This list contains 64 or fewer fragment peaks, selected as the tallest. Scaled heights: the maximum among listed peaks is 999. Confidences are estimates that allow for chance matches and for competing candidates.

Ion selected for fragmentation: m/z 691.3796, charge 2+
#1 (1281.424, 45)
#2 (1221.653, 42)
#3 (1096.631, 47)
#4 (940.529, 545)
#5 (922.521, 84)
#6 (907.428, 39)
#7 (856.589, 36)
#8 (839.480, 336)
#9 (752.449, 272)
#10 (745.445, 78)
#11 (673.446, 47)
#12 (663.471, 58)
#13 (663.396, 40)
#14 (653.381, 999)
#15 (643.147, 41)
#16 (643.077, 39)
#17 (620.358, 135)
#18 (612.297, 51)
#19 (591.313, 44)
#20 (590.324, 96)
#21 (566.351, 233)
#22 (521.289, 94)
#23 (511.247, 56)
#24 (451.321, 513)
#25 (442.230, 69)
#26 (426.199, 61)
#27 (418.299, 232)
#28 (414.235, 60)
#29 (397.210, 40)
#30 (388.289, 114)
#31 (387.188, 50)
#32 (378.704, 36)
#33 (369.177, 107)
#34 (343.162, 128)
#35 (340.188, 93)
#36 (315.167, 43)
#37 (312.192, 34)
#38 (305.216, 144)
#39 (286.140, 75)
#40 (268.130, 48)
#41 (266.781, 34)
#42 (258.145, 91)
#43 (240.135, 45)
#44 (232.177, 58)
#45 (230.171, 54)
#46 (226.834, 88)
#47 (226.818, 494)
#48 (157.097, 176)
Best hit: GVEGVTSVSDK[TMTpro] 0.99
Modifications: a TMTpro tag on K11 | Precursor error: +1.8 ppm | Bonds covered: 9 of 10 | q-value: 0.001 | Observed mass: 1380.745 Da
Annotation: 157.10 (b2); 258.15 (a3); 268.13 (b3-H2O); 286.14 (b3); 305.22 (whole tag); 315.17 (a4); 343.16 (b4); 387.19 (internal EGVT); 414.24 (a5); 442.23 (b5); 451.32 (y1); 566.35 (y2); 612.30 (b7-H2O); 653.38 (y3); 752.45 (y4); 839.48 (y5); 922.52 (y6-H2O); 940.53 (y6)

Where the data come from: The digestion used trypsin. Tandem mass spectra were obtained on Orbitrap Fusion Lumos.